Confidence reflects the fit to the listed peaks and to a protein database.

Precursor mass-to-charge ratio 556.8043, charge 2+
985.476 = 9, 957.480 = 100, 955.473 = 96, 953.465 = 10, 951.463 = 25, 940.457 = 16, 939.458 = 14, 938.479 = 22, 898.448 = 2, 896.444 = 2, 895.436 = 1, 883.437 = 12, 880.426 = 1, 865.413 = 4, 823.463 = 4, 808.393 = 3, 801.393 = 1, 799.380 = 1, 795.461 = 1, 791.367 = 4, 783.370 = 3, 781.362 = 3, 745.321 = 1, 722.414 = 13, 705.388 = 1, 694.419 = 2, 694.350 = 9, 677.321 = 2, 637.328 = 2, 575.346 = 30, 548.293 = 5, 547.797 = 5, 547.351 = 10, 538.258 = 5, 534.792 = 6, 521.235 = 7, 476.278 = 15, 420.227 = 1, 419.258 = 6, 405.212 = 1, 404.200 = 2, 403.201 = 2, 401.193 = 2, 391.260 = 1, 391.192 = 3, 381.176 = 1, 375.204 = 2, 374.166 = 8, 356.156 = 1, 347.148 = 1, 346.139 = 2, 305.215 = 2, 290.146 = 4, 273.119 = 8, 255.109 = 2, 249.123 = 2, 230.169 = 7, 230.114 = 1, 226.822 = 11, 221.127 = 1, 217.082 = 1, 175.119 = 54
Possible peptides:
- (tmtpro)-NGVFTDR	0.99
Elemental formula: C42[13C]7H78N12[15N]2O15; Precursor error: -0.6 ppm; Intensity explained: 35%; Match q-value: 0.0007; Measured neutral mass: 1111.594 Da
Annotation: y_1+ 175.119 | y_2-NH3+ 273.119 | y_2+ 290.146 | whole tag 305.215 | y_3-NH3+ 374.166 | y_3+ 391.192 | a_1+ 391.260 | internal GVFT 405.212 | b_1+ 419.258 | b_2+ 476.278 | y_4-NH3+ 521.235 | y_4+ 538.258 | a_3+ 547.351 | precursor-H2O++ 547.797 | precursor-NH3++ 548.293 | b_3+ 575.346 | y_5+ 637.328 | y_6-NH3+ 677.321 | y_6+ 694.350 | a_4+ 694.419 | b_4-NH3+ 705.388 | b_4+ 722.414 | a_5+ 795.461 | b_5+ 823.463

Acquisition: Digestion: trypsin. MS/MS acquired on Orbitrap Fusion Lumos.